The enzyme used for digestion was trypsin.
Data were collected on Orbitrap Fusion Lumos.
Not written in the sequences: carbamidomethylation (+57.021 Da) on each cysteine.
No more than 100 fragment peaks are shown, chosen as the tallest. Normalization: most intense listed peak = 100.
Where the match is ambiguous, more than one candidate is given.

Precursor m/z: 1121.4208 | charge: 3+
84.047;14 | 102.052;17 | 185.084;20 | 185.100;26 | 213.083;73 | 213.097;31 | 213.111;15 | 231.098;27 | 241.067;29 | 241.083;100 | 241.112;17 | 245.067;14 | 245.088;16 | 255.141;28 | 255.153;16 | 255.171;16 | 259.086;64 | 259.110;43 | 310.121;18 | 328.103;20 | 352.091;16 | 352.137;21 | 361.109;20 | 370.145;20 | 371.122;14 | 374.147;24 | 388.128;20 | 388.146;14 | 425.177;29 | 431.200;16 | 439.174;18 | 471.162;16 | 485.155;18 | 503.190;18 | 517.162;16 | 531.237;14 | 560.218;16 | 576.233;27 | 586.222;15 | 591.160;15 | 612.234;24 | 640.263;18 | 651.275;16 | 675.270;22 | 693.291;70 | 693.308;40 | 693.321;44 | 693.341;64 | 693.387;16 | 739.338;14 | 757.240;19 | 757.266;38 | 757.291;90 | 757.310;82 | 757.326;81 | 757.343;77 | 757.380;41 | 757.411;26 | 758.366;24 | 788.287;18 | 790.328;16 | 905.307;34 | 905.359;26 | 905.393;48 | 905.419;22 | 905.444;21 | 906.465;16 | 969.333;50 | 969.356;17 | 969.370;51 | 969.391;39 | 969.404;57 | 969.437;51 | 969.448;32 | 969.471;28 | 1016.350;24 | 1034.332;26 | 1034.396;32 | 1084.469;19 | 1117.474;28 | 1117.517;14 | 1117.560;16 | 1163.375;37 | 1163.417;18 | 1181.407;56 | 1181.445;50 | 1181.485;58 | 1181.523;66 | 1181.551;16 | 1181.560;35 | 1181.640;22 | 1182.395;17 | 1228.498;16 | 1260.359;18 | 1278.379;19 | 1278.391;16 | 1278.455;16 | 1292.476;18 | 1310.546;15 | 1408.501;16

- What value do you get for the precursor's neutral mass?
  Subtract 1.00728 from the m/z and multiply the result by 3: 3361.241 Da.

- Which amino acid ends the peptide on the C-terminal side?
  Valine, i.e. V.

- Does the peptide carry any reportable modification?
  Yes. Mods: oxidation on M25.

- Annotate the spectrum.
  255.141  y2
531.237  y4
757.326  y6
969.404  y8
1084.469  y9
1181.485  y10
1310.546  y11
431.200  b4
675.270  b6
790.328  b7
905.307  b8
1034.396  b9
1163.417  b10
1278.455  b11
693.321  y6-CH4SO
739.338  y6-H2O
370.145  y6-H2O 2+
905.419  y8-CH4SO
1117.474  y10-CH4SO
1292.476  y11-H2O
969.370  y16-H2O 2+
1016.350  b9-H2O
84.047  immonium E-H2O

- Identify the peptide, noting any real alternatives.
  KACAEDDDEEDEEEEEEEPDPDPEM[Oxidation]EHV
Posterior probability: 0.98

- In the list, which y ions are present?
  y2, y4, y6, y8, y9, y10 and y11.